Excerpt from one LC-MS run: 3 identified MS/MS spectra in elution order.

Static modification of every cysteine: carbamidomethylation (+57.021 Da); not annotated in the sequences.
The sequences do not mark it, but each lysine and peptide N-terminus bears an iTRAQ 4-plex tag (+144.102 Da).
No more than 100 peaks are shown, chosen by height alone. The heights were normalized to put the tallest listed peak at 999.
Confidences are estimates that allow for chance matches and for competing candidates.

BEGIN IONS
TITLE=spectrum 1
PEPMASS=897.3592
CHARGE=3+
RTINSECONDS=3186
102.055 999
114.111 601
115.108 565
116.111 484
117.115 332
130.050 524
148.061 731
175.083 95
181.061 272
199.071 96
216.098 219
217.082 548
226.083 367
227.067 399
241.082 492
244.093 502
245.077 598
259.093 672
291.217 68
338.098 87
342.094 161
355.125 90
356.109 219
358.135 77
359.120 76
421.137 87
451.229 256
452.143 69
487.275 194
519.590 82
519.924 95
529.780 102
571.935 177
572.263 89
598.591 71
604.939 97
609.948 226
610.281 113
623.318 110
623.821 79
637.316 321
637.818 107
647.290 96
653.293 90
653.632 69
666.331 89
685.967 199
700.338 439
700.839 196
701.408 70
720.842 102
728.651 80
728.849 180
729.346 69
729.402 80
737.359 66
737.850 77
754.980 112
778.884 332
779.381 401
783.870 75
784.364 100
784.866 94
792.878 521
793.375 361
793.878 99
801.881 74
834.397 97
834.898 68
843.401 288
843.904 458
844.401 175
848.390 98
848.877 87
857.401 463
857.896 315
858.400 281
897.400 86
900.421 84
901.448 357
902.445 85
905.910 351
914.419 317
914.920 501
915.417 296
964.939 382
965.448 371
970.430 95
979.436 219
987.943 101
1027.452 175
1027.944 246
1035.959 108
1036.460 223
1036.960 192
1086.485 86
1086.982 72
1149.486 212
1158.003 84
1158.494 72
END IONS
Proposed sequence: ADRLEGDRSEGS[+79.9663]GQENENEDEE as its M+1 isotope, probability 0.90
What each peak is:
E immonium 102.055
reporter 114.111
reporter 115.108
reporter 116.111
reporter 117.115
y1-H2O 130.050
y1 148.061
y2-H2O 259.093
internal NEN 358.135
internal NED 359.120
b7++ 451.229
b3 487.275
b10++ 637.316
b10++ M+1 637.818
b12-H3PO4++ 700.338
b12-H3PO4++ M+1 700.839
a5 701.408
b13-H3PO4++ 728.849
b13-H3PO4++ M+1 729.346
b5 729.402
b14-H3PO4++ 792.878
b14-H3PO4++ M+1 793.375
b14-H3PO4++ M+2 793.878
b15-H3PO4++ 857.401
b15-H3PO4++ M+1 857.896
b15-H3PO4++ M+2 858.400
b7 901.448
b7 M+1 902.445
b16-H3PO4++ 914.419
b16-H3PO4++ M+1 914.920
b16-H3PO4++ M+2 915.417
b18-H3PO4++ 1035.959
b18-H3PO4++ M+1 1036.460
b18-H3PO4++ M+2 1036.960
b20-H3PO4++ 1158.003

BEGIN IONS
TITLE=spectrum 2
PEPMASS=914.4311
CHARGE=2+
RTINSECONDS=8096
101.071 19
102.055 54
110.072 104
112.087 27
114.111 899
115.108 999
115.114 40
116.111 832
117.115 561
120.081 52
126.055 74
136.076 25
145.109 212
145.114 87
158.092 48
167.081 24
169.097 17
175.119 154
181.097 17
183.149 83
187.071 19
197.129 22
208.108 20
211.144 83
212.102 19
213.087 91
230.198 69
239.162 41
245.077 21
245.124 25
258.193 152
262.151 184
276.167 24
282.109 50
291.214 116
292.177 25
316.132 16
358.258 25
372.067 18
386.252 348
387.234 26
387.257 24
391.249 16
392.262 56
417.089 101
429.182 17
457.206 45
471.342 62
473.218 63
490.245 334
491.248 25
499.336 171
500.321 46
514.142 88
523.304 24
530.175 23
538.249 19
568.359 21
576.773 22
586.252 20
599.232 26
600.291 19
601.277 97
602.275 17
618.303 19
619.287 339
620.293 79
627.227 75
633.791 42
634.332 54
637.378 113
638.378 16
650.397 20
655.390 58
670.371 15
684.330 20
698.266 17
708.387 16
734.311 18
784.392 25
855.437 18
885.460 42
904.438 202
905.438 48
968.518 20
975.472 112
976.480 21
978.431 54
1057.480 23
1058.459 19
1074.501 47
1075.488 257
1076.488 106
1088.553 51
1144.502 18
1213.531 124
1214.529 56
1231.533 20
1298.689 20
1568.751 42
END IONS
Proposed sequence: LQIS[+79.9663]SPPFDQ[+0.9840]PMSR, probability 0.90
What each peak is:
Q immonium 101.071
R-NH3 immonium 112.087
reporter 114.111
reporter 115.108
reporter 115.114
reporter 116.111
reporter 117.115
F immonium 120.081
intact tag 145.109
y1-NH3 158.092
y1 175.119
a1 230.198
internal DQ[+0.9840] 245.077
y2-NH3 245.124
b1 258.193
y2 262.151
internal PMS 316.132
a2 358.258
b2 386.252
b2 M+1 387.257
internal PPFD 457.206
a3 471.342
y4-NH3 473.218
y4 490.245
y4 M+1 491.248
b3 499.336
y9++ 538.249
b4-H3PO4 568.359
internal PPFDQ[+0.9840] 586.252
y5-H2O 601.277
y5-H2O M+1 602.275
y5 619.287
y5 M+1 620.293
b5-H3PO4 655.390
y6 734.311
y8 978.431
y9-H2O 1057.480
y9-NH3 1058.459
y9 1075.488
y9 M+1 1076.488
y10-H2O 1144.502
y11-H3PO4 1231.533

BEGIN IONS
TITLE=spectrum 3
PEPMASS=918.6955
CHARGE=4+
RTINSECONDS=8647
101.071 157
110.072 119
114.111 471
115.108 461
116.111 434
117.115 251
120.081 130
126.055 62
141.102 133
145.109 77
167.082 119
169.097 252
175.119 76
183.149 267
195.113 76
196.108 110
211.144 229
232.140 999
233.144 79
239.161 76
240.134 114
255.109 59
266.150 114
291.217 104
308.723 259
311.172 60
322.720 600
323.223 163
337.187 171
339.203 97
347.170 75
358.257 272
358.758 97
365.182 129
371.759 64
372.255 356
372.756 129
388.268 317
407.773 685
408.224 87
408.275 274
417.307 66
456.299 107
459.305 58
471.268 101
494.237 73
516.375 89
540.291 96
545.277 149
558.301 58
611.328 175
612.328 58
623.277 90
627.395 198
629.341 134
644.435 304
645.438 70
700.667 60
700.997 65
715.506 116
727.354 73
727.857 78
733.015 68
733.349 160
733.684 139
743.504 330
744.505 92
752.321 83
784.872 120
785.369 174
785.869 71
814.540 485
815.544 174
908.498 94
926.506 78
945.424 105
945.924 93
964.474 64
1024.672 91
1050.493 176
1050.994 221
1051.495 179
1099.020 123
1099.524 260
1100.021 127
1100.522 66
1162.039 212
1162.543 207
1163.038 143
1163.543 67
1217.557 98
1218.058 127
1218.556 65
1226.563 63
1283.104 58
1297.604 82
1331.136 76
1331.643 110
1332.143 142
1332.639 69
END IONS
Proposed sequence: KVQVAPLQGS[+79.9663]PPLS[+79.9663]HDDRGFEVIEEFDGR as its M+1 isotope, probability 0.95
What each peak is:
Q immonium 101.071
H immonium 110.072
reporter 114.111
reporter 115.108
reporter 116.111
reporter 117.115
F immonium 120.081
internal AP-CO 141.102
intact tag 145.109
internal AP 169.097
y1 175.119
internal PL-CO 183.149
internal PP 195.113
internal PL 211.144
y2 232.140
y2 M+1 233.144
b3++ 322.720
b3++ M+1 323.223
internal PLQ 339.203
y3 347.170
b4++ 372.255
b4++ M+1 372.756
b5++ 407.773
b5++ M+1 408.275
b1 417.307
b6++ 456.299
y4 494.237
b2 516.375
y5 623.277
b3 644.435
b3 M+1 645.438
a4 715.506
y12++ 727.354
y12++ M+1 727.857
b4 743.504
b4 M+1 744.505
y6 752.321
y13++ 784.872
y13++ M+1 785.369
y13++ M+2 785.869
b5 814.540
b5 M+1 815.544
y16-H3PO4++ 945.424
y16-H3PO4++ M+1 945.924
y8 964.474
b7 1024.672
y18-H3PO4++ 1050.493
y18-H3PO4++ M+1 1050.994
y18-H3PO4++ M+2 1051.495
y19-H3PO4++ 1099.020
y19-H3PO4++ M+1 1099.524
y19-H3PO4++ M+2 1100.021
y19-H3PO4++ M+3 1100.522
y11 1297.604

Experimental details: The sample is from Mus musculus. The study asks how type I interferon (IFN-α) changes protein phosphorylation in the brain. Primary mouse microglia and astrocytes were treated with IFN-α for 0, 5, 15 and 30 min, and cerebella of transgenic GIFN39 mice with brain-targeted IFN-α production were compared with wild-type mice. Conditions were multiplexed with isobaric labels, and peptides were split into phospho-enriched and non-phosphorylated populations with HILIC fractionation. Sample conditions: material: primary astrocytes; extract: singly phosphorylated peptides; fraction: 2. Peptides were produced with trypsin as the protease. Instrument: Q Exactive.